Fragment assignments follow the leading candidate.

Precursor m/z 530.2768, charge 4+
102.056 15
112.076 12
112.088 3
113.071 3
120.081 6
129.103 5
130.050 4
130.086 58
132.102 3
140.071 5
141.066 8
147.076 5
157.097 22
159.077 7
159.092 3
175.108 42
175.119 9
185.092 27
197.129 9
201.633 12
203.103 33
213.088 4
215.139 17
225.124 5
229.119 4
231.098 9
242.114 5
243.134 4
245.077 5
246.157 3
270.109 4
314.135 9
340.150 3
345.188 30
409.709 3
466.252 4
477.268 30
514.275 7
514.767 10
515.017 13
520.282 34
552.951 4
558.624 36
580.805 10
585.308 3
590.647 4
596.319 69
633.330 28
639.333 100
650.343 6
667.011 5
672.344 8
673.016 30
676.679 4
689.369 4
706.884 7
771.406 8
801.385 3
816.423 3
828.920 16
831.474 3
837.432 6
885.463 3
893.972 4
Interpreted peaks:
175.119	y(1)+
246.157	y(2)+
201.633	y(3)++
689.369	y(6)+
345.188	y(6)++
409.709	y(7)++
466.252	y(8)++
580.805	y(10)++
477.268	y(12)+++
520.282	y(13)+++
837.432	y(14)++
558.624	y(14)+++
893.972	y(15)++
596.319	y(15)+++
639.333	y(16)+++
673.016	y(17)+++
203.103	b(2)+
514.275	y(4)-NH3+
585.308	y(5)-NH3+
672.344	y(6)-NH3+
801.385	y(7)-NH3+
650.343	y(11)-NH3++
706.884	y(12)-NH3++
771.406	y(13)-NH3++
828.920	y(14)-NH3++
885.463	y(15)-NH3++
185.092	b(2)-H2O+
314.135	b(3)-H2O+
175.108	a(2)+
141.066	internal SA-H2O
159.077	internal SA
213.088	internal TE-H2O
215.139	internal EL-CO
225.124	internal EL-H2O
229.119	internal LD
231.098	internal TE
243.134	internal EL
245.077	internal DE
102.056	immonium E
112.088	immonium R-NH3
Best hit: TTELDELRTQLESAERAR (99%)
PTMs: none; Calculated mass: 2117.0713 Da; Error: +3.2 ppm; Matched intensity: 74%; Bond coverage: 13 of 17; Measured neutral mass: 2117.078 Da

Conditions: The sample derives from Macrostomum lignano. Recorded for this sample: strain: DV1; material: tail tissue; extract: deglycosylated. Protease: Lys-N. The fragmentation method was HCD, and the measurements were made on Q Exactive.